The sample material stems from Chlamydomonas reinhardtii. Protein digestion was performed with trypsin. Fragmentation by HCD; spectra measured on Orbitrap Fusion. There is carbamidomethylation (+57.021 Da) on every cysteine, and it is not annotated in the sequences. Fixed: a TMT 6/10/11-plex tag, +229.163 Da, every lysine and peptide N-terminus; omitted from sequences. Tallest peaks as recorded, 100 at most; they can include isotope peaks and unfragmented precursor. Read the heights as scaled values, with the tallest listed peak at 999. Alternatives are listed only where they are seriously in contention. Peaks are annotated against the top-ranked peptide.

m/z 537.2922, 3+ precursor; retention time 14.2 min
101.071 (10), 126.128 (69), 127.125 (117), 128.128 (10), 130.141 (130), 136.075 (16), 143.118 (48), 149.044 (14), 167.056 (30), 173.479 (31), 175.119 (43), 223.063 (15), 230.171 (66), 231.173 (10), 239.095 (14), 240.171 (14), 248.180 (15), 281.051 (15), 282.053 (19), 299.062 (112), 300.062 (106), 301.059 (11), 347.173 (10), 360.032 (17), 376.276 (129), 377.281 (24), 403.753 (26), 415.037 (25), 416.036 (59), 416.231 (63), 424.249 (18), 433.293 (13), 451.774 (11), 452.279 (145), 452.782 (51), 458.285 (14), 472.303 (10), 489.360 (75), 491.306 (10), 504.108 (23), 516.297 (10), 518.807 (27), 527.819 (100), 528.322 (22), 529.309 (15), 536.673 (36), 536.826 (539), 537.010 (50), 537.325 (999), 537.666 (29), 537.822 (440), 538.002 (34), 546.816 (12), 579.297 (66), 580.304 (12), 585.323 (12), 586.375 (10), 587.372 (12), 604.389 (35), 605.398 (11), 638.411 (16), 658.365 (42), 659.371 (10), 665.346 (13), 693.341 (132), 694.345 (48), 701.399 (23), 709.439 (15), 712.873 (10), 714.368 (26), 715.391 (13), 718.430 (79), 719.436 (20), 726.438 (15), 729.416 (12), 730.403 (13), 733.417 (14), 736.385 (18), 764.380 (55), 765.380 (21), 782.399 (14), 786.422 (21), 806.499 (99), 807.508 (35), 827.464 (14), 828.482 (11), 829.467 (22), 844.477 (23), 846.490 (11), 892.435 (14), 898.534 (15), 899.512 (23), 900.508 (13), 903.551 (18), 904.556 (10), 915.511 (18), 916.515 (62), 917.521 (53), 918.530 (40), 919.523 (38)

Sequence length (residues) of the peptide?
Residue count: 10.

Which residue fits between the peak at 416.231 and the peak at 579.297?
Gap of 163.066 observed, consistent with residue mass 163.063 for tyrosine (Y).

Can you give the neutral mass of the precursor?
By the relation M = (m/z − 1.00728) × 3, M is 1608.855 Da.

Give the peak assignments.
693.341,b4
130.141,reporter ion
376.276,y1
127.125,reporter ion
718.430,y4
489.360,y2
126.128,reporter ion
230.171,tag ion
579.297,b3
416.231,b2
764.380,b5
694.345,b4 M+1
604.389,y3
377.281,y1 M+1
701.399,y4-NH3
899.512,y6-H2O
829.467,y5-NH3
765.380,b5 M+1
719.436,y4 M+1
736.385,a5
136.075,imm. Y
892.435,b6
900.508,y6-H2O M+1
665.346,a4
580.304,b3 M+1
828.482,y5-H2O
846.490,y5
605.398,y3 M+1
586.375,y3-H2O
101.071,imm. Q
128.128,reporter ion
231.173,tag ion M+1

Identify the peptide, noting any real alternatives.
#1 ADYNAQNDLK (confidence 99%)

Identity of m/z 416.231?
m/z 416.231 is due to b2, that is, the first 2 residues (AD), charge 1+.

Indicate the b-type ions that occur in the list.
b2, b3, b4, b5 and b6.

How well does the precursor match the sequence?
The calculated m/z is 537.2911, so the error is +2.1 ppm.

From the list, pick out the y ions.
y1, y2, y3, y4 and y5.